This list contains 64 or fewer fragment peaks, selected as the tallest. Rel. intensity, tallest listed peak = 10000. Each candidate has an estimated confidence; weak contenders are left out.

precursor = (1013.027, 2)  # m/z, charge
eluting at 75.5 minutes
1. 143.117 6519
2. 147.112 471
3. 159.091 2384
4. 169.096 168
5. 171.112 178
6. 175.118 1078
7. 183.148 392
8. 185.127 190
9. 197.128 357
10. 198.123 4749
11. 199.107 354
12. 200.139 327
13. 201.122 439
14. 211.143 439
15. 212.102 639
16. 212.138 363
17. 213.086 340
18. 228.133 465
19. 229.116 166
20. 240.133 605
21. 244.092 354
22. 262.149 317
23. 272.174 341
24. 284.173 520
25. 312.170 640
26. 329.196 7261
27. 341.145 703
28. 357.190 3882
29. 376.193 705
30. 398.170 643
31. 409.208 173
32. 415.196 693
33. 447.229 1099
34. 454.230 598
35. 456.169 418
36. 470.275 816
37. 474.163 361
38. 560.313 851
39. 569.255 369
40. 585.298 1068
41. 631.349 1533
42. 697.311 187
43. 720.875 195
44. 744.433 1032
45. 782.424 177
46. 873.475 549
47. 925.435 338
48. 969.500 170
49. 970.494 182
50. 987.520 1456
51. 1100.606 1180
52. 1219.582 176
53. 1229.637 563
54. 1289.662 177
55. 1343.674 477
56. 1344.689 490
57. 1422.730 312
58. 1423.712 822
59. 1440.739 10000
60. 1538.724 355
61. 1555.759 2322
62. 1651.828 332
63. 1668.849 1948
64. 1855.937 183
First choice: (+57.02)-IWLDPNEINEIALANSR (85%); something else (15%)
Modified residues: carbamidomethylation on the N-terminus; Cleavages seen: 16 of 16; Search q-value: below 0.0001; Protein match: Ribosomal protein L19 (PHATRDRAFT_30262, B7GAA5); Residues: 23-39; Species: Phaeodactylum tricornutum; Neutral mass: 2024.039 Da; Order taken from the database: none
Peak annotations: 143.12 (a1) | 159.09 (W immonium) | 171.11 (b1) | 175.12 (y1) | 185.13 (int IA) | 200.14 (int IN-CO) | 201.12 (int LD-CO) | 212.10 (int PN) | 213.09 (int DP) | 228.13 (int IN) | 229.12 (int LD) | 244.09 (int NE) | 262.15 (y2) | 329.20 (a2) | 341.15 (int PNE) | 357.19 (b2) | 376.19 (y3) | 415.20 (int WLD) | 447.23 (y4) | 454.23 (int PNEI) | 456.17 (int DPNE) | 470.28 (b3) | 560.31 (y5) | 585.30 (b4) | 631.35 (y6) | 697.31 (int PNEINE) | 720.88 (y13 2+) | 744.43 (y7) | 873.48 (y8) | 925.44 (b7) | 969.50 (y9-H2O) | 970.49 (y9-NH3) | 987.52 (y9) | 1100.61 (y10) | 1229.64 (y11) | 1343.67 (y12) | 1344.69 (y12 M+1) | 1422.73 (y13-H2O) | 1423.71 (y13-NH3) | 1440.74 (y13) | 1538.72 (y14-NH3) | 1555.76 (y14) | 1651.83 (y15-NH3) | 1668.85 (y15)

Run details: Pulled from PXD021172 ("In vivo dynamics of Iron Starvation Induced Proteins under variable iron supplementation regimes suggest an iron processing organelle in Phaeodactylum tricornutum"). Species of origin: Phaeodactylum tricornutum. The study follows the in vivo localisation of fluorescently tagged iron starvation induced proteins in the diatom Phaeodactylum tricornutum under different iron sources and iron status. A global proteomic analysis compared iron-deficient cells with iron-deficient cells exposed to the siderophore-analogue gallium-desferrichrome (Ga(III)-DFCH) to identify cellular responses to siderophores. Proteolysis was carried out with trypsin. Run on Q Exactive Plus.